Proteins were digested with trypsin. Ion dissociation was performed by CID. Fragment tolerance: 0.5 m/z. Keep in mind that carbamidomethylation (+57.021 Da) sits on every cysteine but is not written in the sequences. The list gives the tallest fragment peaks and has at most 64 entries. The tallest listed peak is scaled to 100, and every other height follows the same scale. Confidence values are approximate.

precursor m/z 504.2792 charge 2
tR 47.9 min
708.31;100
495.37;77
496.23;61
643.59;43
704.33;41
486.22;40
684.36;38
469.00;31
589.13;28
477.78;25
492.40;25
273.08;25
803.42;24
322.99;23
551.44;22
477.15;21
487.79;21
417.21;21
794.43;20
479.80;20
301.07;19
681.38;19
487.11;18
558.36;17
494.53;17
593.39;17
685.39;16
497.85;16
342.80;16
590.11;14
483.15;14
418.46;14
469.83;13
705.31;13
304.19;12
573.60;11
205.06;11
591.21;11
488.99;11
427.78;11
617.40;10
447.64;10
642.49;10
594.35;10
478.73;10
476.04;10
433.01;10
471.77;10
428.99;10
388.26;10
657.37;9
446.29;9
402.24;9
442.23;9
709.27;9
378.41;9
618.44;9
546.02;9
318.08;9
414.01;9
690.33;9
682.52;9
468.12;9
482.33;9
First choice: GFVSSLVGGGK
Confidence: confident
Close rivals: none found
Mods: none | Formula: C45H74N12O14 | Precursor mass error: -0.9 ppm | Intensity explained: 19% | Cleavages seen: 5 of 10 | Neutral mass: 1006.544 Da | Order not fixed by the main ion series: G1-F2, S5-L6, G8-K11
Ions assigned:
- b2+, 205.06
- b3+, 304.19
- y4+, 318.08
- y5+, 417.21
- p-H2O++, 495.37
- y7+, 617.40
- b7+, 690.33
- y8+, 704.33
- y8+ M+1, 705.31
- y9+, 803.42